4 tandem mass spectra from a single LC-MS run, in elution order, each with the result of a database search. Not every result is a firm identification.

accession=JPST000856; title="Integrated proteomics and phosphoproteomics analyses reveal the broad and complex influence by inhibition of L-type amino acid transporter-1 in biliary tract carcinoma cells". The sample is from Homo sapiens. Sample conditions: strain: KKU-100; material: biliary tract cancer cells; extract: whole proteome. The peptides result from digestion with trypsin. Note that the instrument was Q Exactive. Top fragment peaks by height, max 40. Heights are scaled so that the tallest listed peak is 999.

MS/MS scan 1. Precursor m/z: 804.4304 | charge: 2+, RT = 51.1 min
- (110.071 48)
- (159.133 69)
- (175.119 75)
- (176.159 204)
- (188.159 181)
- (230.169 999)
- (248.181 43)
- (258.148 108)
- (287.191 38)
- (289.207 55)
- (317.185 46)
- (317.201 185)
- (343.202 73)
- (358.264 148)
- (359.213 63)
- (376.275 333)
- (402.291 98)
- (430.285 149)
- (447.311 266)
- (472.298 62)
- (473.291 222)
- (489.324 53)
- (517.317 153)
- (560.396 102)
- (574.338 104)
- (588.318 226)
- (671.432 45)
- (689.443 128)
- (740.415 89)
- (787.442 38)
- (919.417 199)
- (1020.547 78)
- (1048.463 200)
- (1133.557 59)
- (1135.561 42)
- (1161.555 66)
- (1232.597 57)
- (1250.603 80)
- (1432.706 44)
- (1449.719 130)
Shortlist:
- K[TMT6plex]DDTDDEIAK[TMT6plex], probability 80%
- [TMT6plex]-KDDTDDEIAK[TMT6plex], probability 10%
Too few site-determining ions to place the modification firmly.
Marked peaks (first sequence): {"whole tag": 230.17, "y1": 376.28, "y2": 447.31, "b3": 588.32, "b2": 473.29, "b7": 1048.46, "b6": 919.42, "y2-17": 430.29, "y1-18": 358.26, "y4": 689.44, "y3": 560.40, "y9": 1250.60, "y7": 1020.55, "b8": 1161.56, "a8": 1133.56, "b9": 1232.60, "y4-18": 671.43, "y8": 1135.56, "y5-17": 787.44}

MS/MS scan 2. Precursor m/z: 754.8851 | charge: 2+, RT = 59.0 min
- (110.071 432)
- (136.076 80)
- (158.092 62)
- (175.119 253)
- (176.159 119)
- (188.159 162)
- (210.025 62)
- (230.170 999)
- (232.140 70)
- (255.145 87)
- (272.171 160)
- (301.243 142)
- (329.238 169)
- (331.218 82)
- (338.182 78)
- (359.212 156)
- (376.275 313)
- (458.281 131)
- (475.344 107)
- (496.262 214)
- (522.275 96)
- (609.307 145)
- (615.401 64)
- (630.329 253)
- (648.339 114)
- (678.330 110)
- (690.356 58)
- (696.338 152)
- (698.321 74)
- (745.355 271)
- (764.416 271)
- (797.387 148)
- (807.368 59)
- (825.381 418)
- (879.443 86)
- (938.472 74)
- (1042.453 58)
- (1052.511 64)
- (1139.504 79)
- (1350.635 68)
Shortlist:
- [TMT6plex]-VEGDN[Deamidated]C[Carbamidomethyl]EVK[TMT6plex], probability 99%
Calculated mass: 1507.7594 Da; Bond coverage: 6 of 8
Marked peaks: {"whole tag": 230.17, "y1": 376.28, "y4": 764.42, "b5": 745.36, "b4": 630.33, "b1": 329.24, "a1": 301.24, "b2": 458.28, "y2": 475.34, "y5": 879.44}

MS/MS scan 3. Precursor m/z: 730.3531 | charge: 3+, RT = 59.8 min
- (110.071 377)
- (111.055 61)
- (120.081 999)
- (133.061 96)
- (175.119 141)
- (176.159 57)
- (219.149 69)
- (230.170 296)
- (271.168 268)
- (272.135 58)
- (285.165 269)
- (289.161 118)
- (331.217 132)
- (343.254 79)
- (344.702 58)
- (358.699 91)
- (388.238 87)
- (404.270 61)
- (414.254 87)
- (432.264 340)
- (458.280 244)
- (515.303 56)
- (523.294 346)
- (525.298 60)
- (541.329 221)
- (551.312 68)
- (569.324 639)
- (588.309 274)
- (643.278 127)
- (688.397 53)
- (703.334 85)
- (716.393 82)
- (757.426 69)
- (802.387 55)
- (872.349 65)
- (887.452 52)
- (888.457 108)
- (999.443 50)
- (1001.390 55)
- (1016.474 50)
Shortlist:
- [TMT6plex]-TTHFVEGGDAGNREDQIN, probability 85%
Calculated mass: 2188.0348 Da; Bond coverage: 6 of 17; Peptide ends: one end was not made by the enzyme
Marked peaks: {"immonium F": 120.08, "b3": 569.32, "immonium H": 110.07, "b2": 432.26, "whole tag": 230.17, "b3^2+": 285.17, "a3": 541.33, "b1": 331.22, "y1": 133.06, "b4^2+": 358.70, "b2-18": 414.25, "b4": 716.39, "b3-18": 551.31, "a2": 404.27, "a4": 688.40, "y9": 1016.47, "y9-17": 999.44}

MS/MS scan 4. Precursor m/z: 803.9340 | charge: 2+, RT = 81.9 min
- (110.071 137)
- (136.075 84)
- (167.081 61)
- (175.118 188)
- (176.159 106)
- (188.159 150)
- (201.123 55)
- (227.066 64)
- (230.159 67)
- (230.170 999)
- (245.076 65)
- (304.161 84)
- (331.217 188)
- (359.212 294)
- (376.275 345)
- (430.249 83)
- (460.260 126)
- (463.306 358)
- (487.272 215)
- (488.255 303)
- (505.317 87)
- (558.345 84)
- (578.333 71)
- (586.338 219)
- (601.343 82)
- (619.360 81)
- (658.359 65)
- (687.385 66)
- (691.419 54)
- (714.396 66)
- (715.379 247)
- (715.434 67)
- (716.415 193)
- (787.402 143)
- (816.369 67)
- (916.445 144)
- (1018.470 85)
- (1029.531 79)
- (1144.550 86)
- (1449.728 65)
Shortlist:
- [TMT6plex]-EQ[Deamidated]LGEEIDSK[TMT6plex], probability 98%
Calculated mass: 1605.8503 Da; Bond coverage: 9 of 9
Marked peaks: {"whole tag": 230.17, "y2": 463.31, "y1": 376.28, "b2": 488.26, "b1": 359.21, "a1": 331.22, "b6": 916.45, "b5": 787.40, "a2": 460.26, "b8": 1144.55, "b3": 601.34, "b7": 1029.53, "y3": 578.33, "b4": 658.36, "y4": 691.42}